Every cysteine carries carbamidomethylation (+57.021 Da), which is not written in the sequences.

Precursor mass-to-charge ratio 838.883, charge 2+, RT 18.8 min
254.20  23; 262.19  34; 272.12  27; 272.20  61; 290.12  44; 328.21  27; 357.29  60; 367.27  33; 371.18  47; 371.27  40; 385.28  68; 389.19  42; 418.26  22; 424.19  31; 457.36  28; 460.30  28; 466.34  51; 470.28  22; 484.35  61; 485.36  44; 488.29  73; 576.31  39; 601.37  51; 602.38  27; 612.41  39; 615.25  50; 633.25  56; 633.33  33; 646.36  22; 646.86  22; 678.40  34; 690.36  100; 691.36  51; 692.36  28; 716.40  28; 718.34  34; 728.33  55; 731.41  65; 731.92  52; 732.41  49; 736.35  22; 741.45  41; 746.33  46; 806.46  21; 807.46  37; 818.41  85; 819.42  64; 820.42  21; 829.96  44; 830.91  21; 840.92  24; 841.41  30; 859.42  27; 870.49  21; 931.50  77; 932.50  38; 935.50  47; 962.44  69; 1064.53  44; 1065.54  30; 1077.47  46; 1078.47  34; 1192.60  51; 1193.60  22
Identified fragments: 690.36 is y7; 818.41 is y8; 931.50 is y9; 728.33 is b6-18; 691.36 is y7 13C; 466.34 is y9(2+); 615.25 is b5-18 or y6-18; 371.18 is b3-18; 746.33 is b6; 290.12 is b2; 829.96 is precursor-18(2+); 389.19 is b3; 576.31 is y5; 932.50 is y9 13C; 262.19 is a2; 633.33 is y6; 841.41 is b7-18; 859.42 is b7; 272.12 is b2-18
Likeliest peptide: ECVEDILQGGN[Deamidated]GWAK (prob. 90%)
Chemical formula: C71H109N19O26S | Calculated mass: 1675.7512 Da | Intensity explained: 35% | Cleavages seen: 7 of 14 | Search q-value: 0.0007 | Protein match: Uncharacterized protein YBL086C (YBL086C, P38177) | Protein positions: 329-343 | Protein's organism: Saccharomyces cerevisiae | Precursor neutral mass: 1675.751 Da | Residues the ladder does not order: E1-C2, E4-I6, N11-K15

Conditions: The material is from Saccharomyces cerevisiae. Sample conditions: strain: BY4741; material: isolated vacuoles; genotype: vps35 deletion; time: stationary phase. Digestion: trypsin. Expect fragment mass errors of up to 0.5 m/z.